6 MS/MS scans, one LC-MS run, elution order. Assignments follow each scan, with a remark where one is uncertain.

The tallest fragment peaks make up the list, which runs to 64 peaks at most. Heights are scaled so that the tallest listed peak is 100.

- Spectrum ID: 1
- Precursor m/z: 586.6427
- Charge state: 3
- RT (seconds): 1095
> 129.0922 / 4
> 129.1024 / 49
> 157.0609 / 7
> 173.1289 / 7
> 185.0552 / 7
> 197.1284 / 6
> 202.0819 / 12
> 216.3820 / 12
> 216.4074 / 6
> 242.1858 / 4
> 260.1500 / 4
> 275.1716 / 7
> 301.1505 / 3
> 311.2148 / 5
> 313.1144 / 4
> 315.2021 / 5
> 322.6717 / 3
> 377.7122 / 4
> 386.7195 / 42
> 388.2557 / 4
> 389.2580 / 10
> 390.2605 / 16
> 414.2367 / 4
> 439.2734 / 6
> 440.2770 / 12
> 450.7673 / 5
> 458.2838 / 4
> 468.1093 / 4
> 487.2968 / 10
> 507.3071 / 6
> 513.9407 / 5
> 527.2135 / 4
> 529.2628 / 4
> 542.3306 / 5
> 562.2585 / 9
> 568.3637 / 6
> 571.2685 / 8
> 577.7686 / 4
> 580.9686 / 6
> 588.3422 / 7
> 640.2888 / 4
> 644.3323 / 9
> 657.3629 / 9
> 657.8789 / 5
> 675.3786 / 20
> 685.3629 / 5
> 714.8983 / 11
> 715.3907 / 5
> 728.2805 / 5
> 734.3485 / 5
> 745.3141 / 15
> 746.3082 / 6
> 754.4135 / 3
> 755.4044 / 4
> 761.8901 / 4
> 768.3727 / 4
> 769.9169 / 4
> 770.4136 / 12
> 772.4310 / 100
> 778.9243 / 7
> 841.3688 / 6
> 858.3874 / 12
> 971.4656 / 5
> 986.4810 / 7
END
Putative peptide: SNQN[Deamidated]GKDLKPSTPRSK
Reliability: medium
Neutral mass: 1756.906 Da
Peaks accounted for: 487.2968 = y4, 588.3422 = y5, 675.3786 = y6, 772.4310 = y7, 386.7195 = y7++, 450.7673 = y8++, 507.3071 = y9++, 714.8983 = y13++, 778.9243 = y14++, 202.0819 = b2, 745.3141 = b7, 858.3874 = b8, 986.4810 = b9, 129.1024 = y1-H2O, 657.3629 = y6-H2O, 754.4135 = y7-H2O, 755.4044 = y7-NH3, 377.7122 = y7-H2O++, 769.9169 = y14-H2O++, 770.4136 = y14-NH3++, 185.0552 = b2-NH3, 313.1144 = b3-NH3, 728.2805 = b7-NH3, 841.3688 = b8-NH3, 580.9686 = prec-NH3+++, 242.1858 = internal LK, 301.1505 = internal N[Deamidated]GK, 414.2367 = internal GKDL

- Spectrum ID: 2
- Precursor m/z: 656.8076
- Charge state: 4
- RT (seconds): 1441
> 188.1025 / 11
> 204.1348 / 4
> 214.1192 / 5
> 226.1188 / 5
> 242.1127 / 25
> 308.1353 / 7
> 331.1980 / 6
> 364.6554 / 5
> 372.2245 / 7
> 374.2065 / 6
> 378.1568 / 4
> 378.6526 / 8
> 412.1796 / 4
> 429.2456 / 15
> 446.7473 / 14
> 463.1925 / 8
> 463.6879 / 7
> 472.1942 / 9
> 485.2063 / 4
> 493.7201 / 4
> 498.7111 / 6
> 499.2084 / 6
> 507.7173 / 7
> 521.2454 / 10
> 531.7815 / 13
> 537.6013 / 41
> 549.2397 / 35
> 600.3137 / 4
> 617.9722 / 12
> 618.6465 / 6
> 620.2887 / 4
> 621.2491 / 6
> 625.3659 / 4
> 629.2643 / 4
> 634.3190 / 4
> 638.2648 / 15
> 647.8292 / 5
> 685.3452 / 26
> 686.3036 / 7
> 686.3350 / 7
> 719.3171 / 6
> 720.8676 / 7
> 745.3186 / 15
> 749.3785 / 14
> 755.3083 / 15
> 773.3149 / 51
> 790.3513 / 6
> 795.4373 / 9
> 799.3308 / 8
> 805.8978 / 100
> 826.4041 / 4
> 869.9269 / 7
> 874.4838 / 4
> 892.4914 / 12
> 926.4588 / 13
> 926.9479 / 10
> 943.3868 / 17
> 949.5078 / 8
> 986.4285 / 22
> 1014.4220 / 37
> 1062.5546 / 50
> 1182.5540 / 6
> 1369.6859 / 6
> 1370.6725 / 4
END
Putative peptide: GDRGENGSP[Oxidation]GAP[Oxidation]GAP[Oxidation]GHP[Oxidation]GPPGPVGPSGK
Reliability: medium
Neutral mass: 2623.201 Da
Peaks accounted for: 204.1348 = y2, 795.4373 = y9, 892.4914 = y10, 446.7473 = y10++, 949.5078 = y11, 1062.5546 = y12, 531.7815 = y12++, 600.3137 = y13++, 1369.6859 = y15, 685.3452 = y15++, 720.8676 = y16++, 749.3785 = y17++, 805.8978 = y18++, 537.6013 = y18+++, 869.9269 = y20++, 926.4588 = y21++, 617.9722 = y21+++, 629.2643 = b6, 773.3149 = b8, 943.3868 = b10, 472.1942 = b10++, 1014.4220 = b11, 507.7173 = b11++, 214.1192 = y5-H2O++, 874.4838 = y10-H2O, 755.3083 = b8-H2O, 378.1568 = b8-H2O++, 378.6526 = b8-NH3++, 463.1925 = b10-H2O++, 463.6879 = b10-NH3++, 498.7111 = b11-H2O++, 499.2084 = b11-NH3++, 745.3186 = a8, 986.4285 = a11, 242.1127 = internal P[Oxidation]GA, 308.1353 = internal P[Oxidation]GH, 412.1796 = internal P[Oxidation]GAP[Oxidation]G, 549.2397 = internal P[Oxidation]GAP[Oxidation]GH

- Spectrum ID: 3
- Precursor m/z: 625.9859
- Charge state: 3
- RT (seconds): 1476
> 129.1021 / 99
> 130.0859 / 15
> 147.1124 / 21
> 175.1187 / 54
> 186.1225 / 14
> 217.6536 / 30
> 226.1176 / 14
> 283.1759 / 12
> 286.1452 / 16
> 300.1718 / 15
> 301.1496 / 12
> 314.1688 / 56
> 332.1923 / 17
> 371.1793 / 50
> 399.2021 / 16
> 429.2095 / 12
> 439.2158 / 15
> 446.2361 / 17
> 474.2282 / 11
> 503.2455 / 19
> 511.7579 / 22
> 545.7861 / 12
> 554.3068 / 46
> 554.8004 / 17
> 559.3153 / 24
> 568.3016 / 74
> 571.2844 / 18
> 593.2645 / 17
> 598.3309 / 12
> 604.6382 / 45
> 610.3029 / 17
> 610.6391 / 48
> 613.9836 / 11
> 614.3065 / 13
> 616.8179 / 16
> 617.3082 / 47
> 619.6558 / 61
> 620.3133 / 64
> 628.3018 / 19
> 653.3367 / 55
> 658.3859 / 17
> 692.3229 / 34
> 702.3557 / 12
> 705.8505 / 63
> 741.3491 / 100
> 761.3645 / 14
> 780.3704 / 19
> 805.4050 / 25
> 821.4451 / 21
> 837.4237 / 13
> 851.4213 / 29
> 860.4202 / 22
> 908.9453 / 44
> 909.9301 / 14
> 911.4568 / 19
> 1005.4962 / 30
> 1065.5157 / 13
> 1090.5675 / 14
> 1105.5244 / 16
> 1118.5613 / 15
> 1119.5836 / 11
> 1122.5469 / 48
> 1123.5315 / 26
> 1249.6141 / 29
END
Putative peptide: RGARGEPGPSGLP[Oxidation]GPP[Oxidation]GER
Reliability: medium
Neutral mass: 1874.936 Da
Peaks accounted for: 175.1187 = y1, 474.2282 = y4, 571.2844 = y5, 286.1452 = y5++, 628.3018 = y6, 741.3491 = y7, 371.1793 = y7++, 911.4568 = y9, 1249.6141 = y13, 860.4202 = y18++, 314.1688 = b6++, 511.7579 = b11++, 568.3016 = b12++, 653.3367 = b14++, 851.4213 = b18++, 610.3029 = b6-NH3, 1005.4962 = b11-NH3, 503.2455 = b11-NH3++, 1118.5613 = b12-NH3, 620.3133 = prec-NH3+++

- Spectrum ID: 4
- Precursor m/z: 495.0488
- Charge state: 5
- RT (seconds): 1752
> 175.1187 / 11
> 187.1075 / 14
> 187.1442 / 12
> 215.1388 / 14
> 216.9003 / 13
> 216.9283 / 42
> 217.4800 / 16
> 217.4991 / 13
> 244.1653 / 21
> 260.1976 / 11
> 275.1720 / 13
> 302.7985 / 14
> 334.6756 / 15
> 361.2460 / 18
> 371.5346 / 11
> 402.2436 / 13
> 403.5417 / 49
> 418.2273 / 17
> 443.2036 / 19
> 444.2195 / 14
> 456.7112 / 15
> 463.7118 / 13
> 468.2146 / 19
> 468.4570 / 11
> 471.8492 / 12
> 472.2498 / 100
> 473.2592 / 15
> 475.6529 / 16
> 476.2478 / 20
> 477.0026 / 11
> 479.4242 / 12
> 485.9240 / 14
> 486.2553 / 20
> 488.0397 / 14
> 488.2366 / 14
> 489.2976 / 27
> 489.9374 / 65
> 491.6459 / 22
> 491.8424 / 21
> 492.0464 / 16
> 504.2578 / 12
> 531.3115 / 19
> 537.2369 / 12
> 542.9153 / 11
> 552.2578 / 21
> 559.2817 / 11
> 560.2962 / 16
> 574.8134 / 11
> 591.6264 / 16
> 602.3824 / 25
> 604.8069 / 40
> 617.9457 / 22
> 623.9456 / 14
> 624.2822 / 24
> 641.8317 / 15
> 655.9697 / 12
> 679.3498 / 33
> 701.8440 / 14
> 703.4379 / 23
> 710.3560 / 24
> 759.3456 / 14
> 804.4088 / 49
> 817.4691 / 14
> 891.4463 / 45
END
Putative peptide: LRSDSHSRSLS[Phospho]PNHNTLQTLK
Reliability: medium
Other candidates: LRSDSHSRS[Phospho]LSPNHNTLQTLK - very low; LRSDSHS[Phospho]RSLSPNHNTLQTLK - very low
The peaks do not settle the modification site.
Neutral mass: 2470.208 Da
Peaks accounted for for the first candidate: 260.1976 = y2, 361.2460 = y3, 489.2976 = y4, 602.3824 = y5, 703.4379 = y6, 817.4691 = y7, 472.2498 = b4, 559.2817 = b5, 759.3456 = b13++, 552.2578 = b14+++, 623.9456 = b16+++, 574.8134 = y10-NH3++, 604.8069 = b11-H3PO4++, 710.3560 = b13-H3PO4++, 491.6459 = prec-NH3^5, 491.8424 = prec-NH3^5 13C, 492.0464 = prec-NH3^5 13C2, 624.2822 = b16+++ 13C

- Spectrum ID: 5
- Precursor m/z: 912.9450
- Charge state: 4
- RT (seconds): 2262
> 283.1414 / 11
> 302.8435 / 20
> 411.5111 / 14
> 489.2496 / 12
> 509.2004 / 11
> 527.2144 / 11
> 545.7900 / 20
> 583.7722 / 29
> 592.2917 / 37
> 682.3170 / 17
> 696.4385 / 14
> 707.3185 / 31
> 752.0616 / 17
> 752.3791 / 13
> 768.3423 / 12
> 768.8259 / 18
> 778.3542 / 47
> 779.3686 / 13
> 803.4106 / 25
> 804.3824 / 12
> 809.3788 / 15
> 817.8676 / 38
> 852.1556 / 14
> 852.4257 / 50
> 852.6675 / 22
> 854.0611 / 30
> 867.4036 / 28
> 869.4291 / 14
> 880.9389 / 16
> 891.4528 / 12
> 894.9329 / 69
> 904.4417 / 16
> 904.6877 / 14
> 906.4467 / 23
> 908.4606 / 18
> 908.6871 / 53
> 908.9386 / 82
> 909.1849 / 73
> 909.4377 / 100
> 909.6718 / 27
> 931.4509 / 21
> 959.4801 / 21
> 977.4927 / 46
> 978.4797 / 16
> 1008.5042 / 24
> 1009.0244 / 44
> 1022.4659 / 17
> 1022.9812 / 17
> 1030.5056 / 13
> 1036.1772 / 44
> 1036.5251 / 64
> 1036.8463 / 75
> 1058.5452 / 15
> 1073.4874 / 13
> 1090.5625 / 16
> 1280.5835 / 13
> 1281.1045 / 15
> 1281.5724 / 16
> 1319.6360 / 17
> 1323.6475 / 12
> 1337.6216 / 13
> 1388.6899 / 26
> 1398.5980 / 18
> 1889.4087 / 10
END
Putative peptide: EDGNKPGKEDGNGVHVVKPGDTVNDIAKAN[Deamidated]GTTADK
Reliability: fairly high
PTMs: deamidation on N30; Bond coverage: 10 of 35; Neutral mass: 3647.751 Da; Order not fixed by the main ion series: E1-N12, G13-V16, V17-K18, P19-V23, N24-D25, G31-K36
Peaks accounted for: 592.2917 = y6, 707.3185 = y7, 778.3542 = y8, 906.4467 = y9, 977.4927 = y10, 489.2496 = y10++, 1090.5625 = y11, 545.7900 = y11++, 1319.6360 = y13, 894.9329 = y18++, 1008.5042 = y20++, 803.4106 = y24+++, 959.4801 = y10-H2O, 527.2144 = b5-NH3, 809.3788 = b8-NH3, 908.4606 = prec-H2O++++, 908.6871 = prec-NH3++++, 908.9386 = prec-NH3++++ 13C, 909.1849 = prec-NH3++++ 13C2, 909.4377 = prec-NH3++++ 13C3

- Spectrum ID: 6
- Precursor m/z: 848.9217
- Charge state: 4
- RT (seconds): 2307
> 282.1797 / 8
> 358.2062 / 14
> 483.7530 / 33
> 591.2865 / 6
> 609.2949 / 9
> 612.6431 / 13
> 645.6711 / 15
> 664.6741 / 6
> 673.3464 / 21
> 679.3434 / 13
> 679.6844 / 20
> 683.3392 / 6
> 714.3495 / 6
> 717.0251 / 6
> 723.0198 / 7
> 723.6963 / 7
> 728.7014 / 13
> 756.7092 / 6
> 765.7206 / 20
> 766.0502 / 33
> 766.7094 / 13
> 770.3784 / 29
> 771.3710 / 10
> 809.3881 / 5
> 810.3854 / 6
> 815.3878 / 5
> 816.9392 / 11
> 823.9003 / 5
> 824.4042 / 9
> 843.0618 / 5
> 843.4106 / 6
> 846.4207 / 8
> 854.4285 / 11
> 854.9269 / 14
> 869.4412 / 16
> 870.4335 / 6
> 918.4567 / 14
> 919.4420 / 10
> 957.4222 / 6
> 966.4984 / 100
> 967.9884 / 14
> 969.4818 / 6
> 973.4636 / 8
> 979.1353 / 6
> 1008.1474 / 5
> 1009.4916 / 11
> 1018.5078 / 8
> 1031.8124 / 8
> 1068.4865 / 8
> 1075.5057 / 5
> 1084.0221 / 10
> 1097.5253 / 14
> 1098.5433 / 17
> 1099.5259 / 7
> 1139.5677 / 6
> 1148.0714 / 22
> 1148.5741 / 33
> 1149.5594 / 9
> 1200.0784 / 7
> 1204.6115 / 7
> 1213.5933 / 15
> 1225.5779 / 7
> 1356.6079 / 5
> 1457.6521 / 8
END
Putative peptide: VSLASPNRGPPGAHGTAHQVTMQMPVSTSHPNK via the M+1 peak
Reliability: fairly high
PTMs: none; Bond coverage: 12 of 32; Neutral mass: 3391.658 Da (M+1 peak); Order not fixed by the main ion series: S2-H18, T28-H30, P31-K33
Peaks accounted for: 358.2062 = y3, 683.3392 = y6, 770.3784 = y7, 869.4412 = y8, 966.4984 = y9, 483.7530 = y9++, 1097.5253 = y10, 1225.5779 = y11, 1356.6079 = y12, 1457.6521 = y13, 823.9003 = y32++++, 854.4285 = b18++, 918.4567 = b19++, 612.6431 = b19+++, 967.9884 = b20++, 645.6711 = b20+++, 1018.5078 = b21++, 679.3434 = b21+++, 1084.0221 = b22++, 723.0198 = b22+++, 1148.0714 = b23++, 765.7206 = b23+++, 1213.5933 = b24++, 809.3881 = b24+++, 1149.5594 = y22-H2O++, 282.1797 = b3-H2O, 1009.4916 = b21-H2O++, 1075.5057 = b22-NH3++, 1139.5677 = b23-NH3++, 1204.6115 = b24-H2O++, 609.2949 = internal PVSTSH, 766.0502 = b23+++ 13C, 854.9269 = b18++ 13C, 1148.5741 = b23++ 13C

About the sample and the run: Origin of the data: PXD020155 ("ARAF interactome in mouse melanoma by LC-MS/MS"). Organism: Mus musculus. Sample details: strain: NRAS-mutated mouse melanoma cells; material: cultured melanoma cells; medium: HAM F-12 with 10% fetal bovine serum; extract: anti-ARAF immunoprecipitation, on-bead tryptic digest. Protein digestion was performed with trypsin. The fragmentation method was HCD, and the measurements were made on Q Exactive HF-X.